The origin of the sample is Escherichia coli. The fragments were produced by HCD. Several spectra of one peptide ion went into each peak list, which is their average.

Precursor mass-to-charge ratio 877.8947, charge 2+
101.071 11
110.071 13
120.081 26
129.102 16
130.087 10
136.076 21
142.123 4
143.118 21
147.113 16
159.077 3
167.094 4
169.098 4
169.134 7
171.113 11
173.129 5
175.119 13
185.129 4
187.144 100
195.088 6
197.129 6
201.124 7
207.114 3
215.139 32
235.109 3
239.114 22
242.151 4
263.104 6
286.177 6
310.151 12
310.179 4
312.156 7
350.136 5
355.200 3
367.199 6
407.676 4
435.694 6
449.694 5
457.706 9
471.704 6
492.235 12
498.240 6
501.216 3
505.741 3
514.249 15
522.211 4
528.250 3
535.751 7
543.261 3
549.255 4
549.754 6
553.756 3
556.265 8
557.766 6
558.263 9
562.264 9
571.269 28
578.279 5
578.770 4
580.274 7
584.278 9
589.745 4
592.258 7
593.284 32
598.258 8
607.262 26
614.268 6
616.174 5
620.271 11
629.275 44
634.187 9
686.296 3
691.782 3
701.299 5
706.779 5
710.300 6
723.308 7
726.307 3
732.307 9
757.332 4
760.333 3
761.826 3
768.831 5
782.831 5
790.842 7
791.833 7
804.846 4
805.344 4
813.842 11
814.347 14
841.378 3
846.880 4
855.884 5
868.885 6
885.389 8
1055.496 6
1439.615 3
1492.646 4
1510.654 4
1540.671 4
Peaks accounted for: 147.113 y1+ +K; 310.179 y2+ +Y; 367.199 y3+ +G; 498.240 y4+ +M; 1540.671 y13+; 215.139 b2+ +TI; 286.177 b3+ +A; 129.102 y1-H2O+; 130.087 y1-NH3+; 634.187 y5-NH3+; 726.307 y12-H2O++; 761.826 y13-H2O++; 197.129 b2-H2O+; 355.200 b4-H2O+; 187.144 a2+; 868.885 p-H2O++; 101.071 Q immonium; 120.081 F immonium; 136.076 Y immonium
Leading candidate: TIASFQQQLSDMGYK with a potassium ion in place of a proton (+37.956 Da); the site is not settled [99%]
Taxon: Escherichia coli